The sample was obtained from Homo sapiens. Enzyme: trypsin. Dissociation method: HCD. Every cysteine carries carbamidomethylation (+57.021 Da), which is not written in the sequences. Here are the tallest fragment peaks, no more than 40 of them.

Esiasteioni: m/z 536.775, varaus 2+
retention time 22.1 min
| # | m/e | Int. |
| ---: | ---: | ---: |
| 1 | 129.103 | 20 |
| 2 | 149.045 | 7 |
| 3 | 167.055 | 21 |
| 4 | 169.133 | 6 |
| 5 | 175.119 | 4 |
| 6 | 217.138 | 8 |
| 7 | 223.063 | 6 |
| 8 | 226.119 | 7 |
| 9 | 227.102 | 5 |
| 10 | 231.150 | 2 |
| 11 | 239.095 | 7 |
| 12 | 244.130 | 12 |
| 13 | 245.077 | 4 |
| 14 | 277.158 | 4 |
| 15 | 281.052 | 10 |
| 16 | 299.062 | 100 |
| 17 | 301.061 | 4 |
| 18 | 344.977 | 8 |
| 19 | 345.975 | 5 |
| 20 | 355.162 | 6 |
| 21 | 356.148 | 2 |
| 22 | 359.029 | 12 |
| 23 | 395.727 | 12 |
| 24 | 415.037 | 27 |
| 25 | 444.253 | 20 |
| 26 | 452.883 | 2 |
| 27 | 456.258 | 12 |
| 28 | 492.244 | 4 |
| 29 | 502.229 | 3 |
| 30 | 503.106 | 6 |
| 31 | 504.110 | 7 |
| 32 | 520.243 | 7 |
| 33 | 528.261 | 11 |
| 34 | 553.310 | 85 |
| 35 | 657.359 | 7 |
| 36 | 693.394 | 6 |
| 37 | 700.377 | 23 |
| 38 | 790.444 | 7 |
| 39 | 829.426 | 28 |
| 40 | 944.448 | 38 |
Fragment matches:
- y5, 553.310
- y8, 944.448
- y7, 829.426
- y6, 700.377
- y4, 456.258
- b2, 244.130
- precursor-NH3 2+, 528.261
- b4, 520.243
- b2-H2O, 226.119
- b3-H2O, 355.162
- b2-NH3, 227.102
- y1, 175.119
- a4, 492.244
- y5 2+, 277.158
- DE internal, 245.077
- b4-H2O, 502.229
- b3-NH3, 356.148
Best candidate: KDEFPPSPR
Confidence: very strong, 99%
Alternatives: none
Modifications: none | Chemical formula: C48H73N13O15 | Calculated monoisotopic mass: 1071.5349 Da | Species: Homo sapiens | Residues whose order the peaks leave open: P6-P8